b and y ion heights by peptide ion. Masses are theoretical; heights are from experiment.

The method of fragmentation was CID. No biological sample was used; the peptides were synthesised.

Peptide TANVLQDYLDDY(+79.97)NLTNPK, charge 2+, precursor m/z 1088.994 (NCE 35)
358.208=150 y3
386.203=90 b4
459.256=90 y4
499.287=130 b5
572.340=90 y5
580.237=10 y9(2+)
627.346=140 b6
636.779=30 y10(2+)
686.383=180 y6
718.311=10 y11(2+)
742.373=160 b7
775.824=50 y12(2+)
839.853=40 y13(2+)
896.396=140 y14(2+)
905.436=180 b8
929.413=200 y7
945.930=160 y15(2+)
1002.951=210 y16(2+)
1018.520=290 b9
1038.470=150 y17(2+)
1044.440=599 y8
1133.547=120 b10
1159.467=999 y9
1248.574=180 b11
1272.551=789 y10
1435.614=609 y11
1491.604=130 b12
1550.641=729 y12
1605.647=60 b13
1678.700=110 y13
1718.731=110 b14
1791.784=340 y14
1819.779=190 b15
1890.852=30 y15
1933.822=420 b16

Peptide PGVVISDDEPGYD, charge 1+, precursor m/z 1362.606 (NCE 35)
451.182=170 y4
466.302=130 b5
553.334=70 b6
580.225=30 y5
668.361=360 b7
783.388=480 b8
897.311=100 y8
912.431=999 b9
1009.484=30 b10
1010.395=70 y9
1066.505=80 b11
1109.463=40 y10
1229.568=599 b12
1265.553=20 y12

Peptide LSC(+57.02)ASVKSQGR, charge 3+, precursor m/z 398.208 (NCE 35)
201.123=90 b2
288.167=20 y5(2+)
337.701=20 y6(2+)
360.199=20 y3
361.154=20 b3
381.217=90 y7(2+)
416.735=100 y8(2+)
417.213=50 b8(2+)
447.231=40 y4
496.751=999 y9(2+)
540.267=500 y10(2+)

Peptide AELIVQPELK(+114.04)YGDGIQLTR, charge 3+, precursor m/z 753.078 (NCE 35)
314.171=120 b3
315.700=20 y5(2+)
389.251=20 y3
401.725=10 y7(2+)
427.255=120 b4
430.235=20 y8(2+)
511.767=40 y9(2+)
517.309=70 y4
526.324=100 b5
618.353=30 b10(2+)
630.393=40 y5
632.836=80 y10(2+)
654.382=170 b6
687.415=130 y6
689.378=60 y11(2+)
699.885=30 b11(2+)
728.396=20 b12(2+)
802.442=999 y7
814.420=10 b14(2+)
859.463=140 y8
866.455=280 y14(2+)
870.962=40 b15(2+)
880.477=20 b8
915.989=290 y15(2+)
934.991=10 b16(2+)
972.531=340 y16(2+)
991.533=20 b17(2+)
993.562=30 b9
1022.527=90 y9
1029.073=260 y17(2+)
1235.699=10 b10

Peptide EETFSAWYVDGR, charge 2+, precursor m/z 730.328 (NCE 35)
232.140=110 y2
259.092=20 b2
347.167=210 y3
360.140=30 b3
446.236=310 y4
507.209=30 b4
550.762=20 y9(2+)
594.241=40 b5
601.285=90 y10(2+)
609.299=999 y5
665.278=110 b6
795.378=789 y6
851.357=130 b7
866.416=330 y7
953.448=509 y8
1014.420=70 b8
1100.516=150 y9
1113.489=80 b9
1201.564=180 y10
1228.516=60 b10
1285.537=10 b11

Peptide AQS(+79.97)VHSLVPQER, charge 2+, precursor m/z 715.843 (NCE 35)
367.101=10 b3
432.220=20 y3
483.262=60 y8(2+)
529.273=999 y4
532.796=90 y9(2+)
603.229=60 b5
616.295=100 y10(2+)
628.341=170 y5
680.324=40 y11(2+)
690.261=20 b6
741.425=70 y6
803.345=60 b7
828.457=170 y7
902.413=330 b8
965.516=190 y8
1064.585=80 y9
1231.583=10 y10
1256.567=20 b11

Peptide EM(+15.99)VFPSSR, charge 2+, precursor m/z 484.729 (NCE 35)
262.151=10 y2
277.085=20 b2
349.183=30 y3
376.154=20 b3
446.236=999 y4
523.222=20 b4
593.304=150 y5
692.373=80 y6

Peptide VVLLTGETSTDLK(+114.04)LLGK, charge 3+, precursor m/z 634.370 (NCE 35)
199.144=80 b2
204.134=10 y2
215.655=10 y4(2+)
312.228=70 b3
425.312=30 b4
430.302=20 y4
526.360=30 b5
583.381=10 b6
595.343=20 y10(2+)
659.864=10 y11(2+)
672.440=20 y5
688.375=310 y12(2+)
736.404=10 b13(2+)
738.899=569 y13(2+)
785.524=10 y6
792.946=10 b14(2+)
795.441=490 y14(2+)
851.983=999 y15(2+)
900.504=10 b9
901.517=80 y16(2+)

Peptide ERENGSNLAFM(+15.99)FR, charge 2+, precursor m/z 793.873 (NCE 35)
469.223=59 y3
586.258=59 b5
616.291=176 y4
673.290=118 b6
687.328=176 y5
729.351=999 y12(2+)
787.333=118 b7
900.417=59 b8
971.454=118 b9
1058.509=59 y9
1118.522=118 b10
1172.552=59 y10
1301.594=118 y11
1412.626=59 b12

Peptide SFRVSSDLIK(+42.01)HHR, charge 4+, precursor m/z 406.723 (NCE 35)
156.593=10 y2(2+)
175.119=40 y1
196.108=20 b3(2+)
207.119=230 y4(3+)
225.122=10 y3(2+)
235.108=50 b2
244.814=10 y5(3+)
245.642=40 b4(2+)
282.508=50 y6(3+)
289.158=60 b5(2+)
310.175=80 y4(2+)
312.178=40 y2
320.851=60 y7(3+)
332.674=20 b6(2+)
349.861=90 y8(3+)
366.717=250 y5(2+)
378.872=50 y9(3+)
390.188=120 b7(2+)
391.209=60 b3
392.552=20 b10(3+)
423.259=230 y6(2+)
438.238=10 b11(3+)
446.730=20 b8(2+)
449.237=40 y3
463.928=999 y11(3+)
480.772=430 y7(2+)
483.925=40 b12(3+)
490.277=60 b4
512.951=480 y12(3+)
524.288=589 y8(2+)
567.804=150 y9(2+)
577.309=60 b5
617.339=20 y10(2+)
619.342=20 y4
664.341=20 b6
779.368=40 b7

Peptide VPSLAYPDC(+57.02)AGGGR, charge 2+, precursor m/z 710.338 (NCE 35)
284.160=30 b3
346.183=20 y4
395.169=20 y8(2+)
397.245=40 b4
417.220=20 y5
468.282=120 b5
476.701=30 y9(2+)
577.251=90 y6
631.345=250 b6
660.804=260 y13(2+)
692.278=50 y7
789.331=999 y8
843.425=40 b8
952.394=559 y9
1023.431=330 y10
1074.492=20 b10
1136.515=40 y11
1223.547=110 y12

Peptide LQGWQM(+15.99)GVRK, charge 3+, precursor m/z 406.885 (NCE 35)
242.150=100 b2
460.742=20 y7(2+)
489.253=999 y8(2+)
553.282=160 y9(2+)